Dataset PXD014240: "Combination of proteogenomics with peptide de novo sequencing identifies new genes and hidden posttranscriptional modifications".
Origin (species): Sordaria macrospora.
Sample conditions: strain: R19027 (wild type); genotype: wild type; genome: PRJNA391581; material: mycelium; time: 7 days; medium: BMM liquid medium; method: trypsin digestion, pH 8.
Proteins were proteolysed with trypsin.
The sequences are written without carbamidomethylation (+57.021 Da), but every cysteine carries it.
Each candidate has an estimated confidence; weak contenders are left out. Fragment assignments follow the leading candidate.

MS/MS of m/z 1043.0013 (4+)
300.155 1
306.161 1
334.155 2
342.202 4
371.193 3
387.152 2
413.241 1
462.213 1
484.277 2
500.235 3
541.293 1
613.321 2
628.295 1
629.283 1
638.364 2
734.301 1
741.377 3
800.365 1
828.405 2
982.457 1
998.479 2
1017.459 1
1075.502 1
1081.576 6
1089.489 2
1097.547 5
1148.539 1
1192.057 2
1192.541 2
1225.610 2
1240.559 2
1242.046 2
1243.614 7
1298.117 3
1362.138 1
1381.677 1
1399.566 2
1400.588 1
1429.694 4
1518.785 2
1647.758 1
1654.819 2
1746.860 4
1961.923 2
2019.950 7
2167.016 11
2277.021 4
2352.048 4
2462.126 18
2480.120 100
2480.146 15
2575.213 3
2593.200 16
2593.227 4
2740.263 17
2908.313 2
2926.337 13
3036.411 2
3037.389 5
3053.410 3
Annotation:
- 300.155: int. IDA
- 306.161: int. WF-CO
- 334.155: int. WF
- 342.202: b3
- 371.193: int. IDAA
- 387.152: int. DAAE
- 413.241: b4
- 462.213: int. QWF
- 484.277: b5
- 541.293: y10++
- 613.321: b6
- 638.364: y6
- 741.377: b7
- 828.405: b8
- 998.479: b10-H2O
- 1075.502: y20-NH3++
- 1081.576: y10
- 1097.547: b11-H2O
- 1148.539: y21++
- 1192.057: y22++
- 1225.610: b12-H2O
- 1240.559: y23++
- 1243.614: b12
- 1362.138: y25-NH3++
- 1381.677: y13
- 1429.694: b13
- 1647.758: y15
- 1746.860: y16
- 2019.950: y19
- 2167.016: y20
- 2462.126: y23-H2O
- 2480.146: y23
- 2575.213: y24-H2O
- 2593.227: y24
- 2740.263: y25
- 2926.337: y26
- 3036.411: y27-H2O
- 3037.389: y27-NH3
Possible sequences:
1) IIDAAEQSTSVQWFLPSEFGTDVEHNADSAREPTHVGK (confidence 0.99)
PTMs: none
Molecular formula: C182H274N50O63
Calculated mass: 4167.9774 Da
Intensity explained: 50%
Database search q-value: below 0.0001
Protein: NmrA-like domain-containing protein (SMACR_06926, A0A8S8ZX20)
Location: 113-150
Taxon: Sordaria macrospora
Residues whose order the peaks leave open: I1-D3, T9-Q12, G20-D22, E24-H25, N26-D28, S29-E32, P33-K38